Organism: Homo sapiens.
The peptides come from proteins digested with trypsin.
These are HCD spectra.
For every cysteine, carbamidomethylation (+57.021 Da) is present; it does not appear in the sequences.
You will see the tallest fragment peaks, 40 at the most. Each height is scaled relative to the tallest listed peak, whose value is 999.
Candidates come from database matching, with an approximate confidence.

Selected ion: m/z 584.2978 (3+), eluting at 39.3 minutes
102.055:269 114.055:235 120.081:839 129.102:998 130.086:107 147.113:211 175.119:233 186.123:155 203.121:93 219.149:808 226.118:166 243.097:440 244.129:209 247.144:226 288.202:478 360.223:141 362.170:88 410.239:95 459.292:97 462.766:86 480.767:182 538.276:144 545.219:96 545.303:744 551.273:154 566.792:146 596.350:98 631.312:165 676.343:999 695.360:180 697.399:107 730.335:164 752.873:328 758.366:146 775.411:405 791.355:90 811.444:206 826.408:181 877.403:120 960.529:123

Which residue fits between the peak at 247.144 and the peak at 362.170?
For a gap of 115.026, the match is aspartate (D), with residue mass 115.027.

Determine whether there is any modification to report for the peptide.
Yes, this peptide has deamidation on N7.

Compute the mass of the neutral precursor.
Neutral mass: 1749.872 Da; formula: (m/z − 1.00728) × 3.

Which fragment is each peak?
- 175.119: y1
- 288.202: y2
- 545.303: y5
- 775.411: y7
- 960.529: y9
- 480.767: y9^2+
- 566.792: y11^2+
- 631.312: y12^2+
- 695.360: y13^2+
- 752.873: y14^2+
- 826.408: y15^2+
- 551.273: y15^3+
- 247.144: b2
- 362.170: b3
- 791.355: b7
- 538.276: b10^2+
- 219.149: a2
- 186.123: int(GK)
- 244.129: int(DK)
- 102.055: imm E
- 120.081: imm F

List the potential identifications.
VFDKEGN[+0.9840]GKVMGAELR [0.99]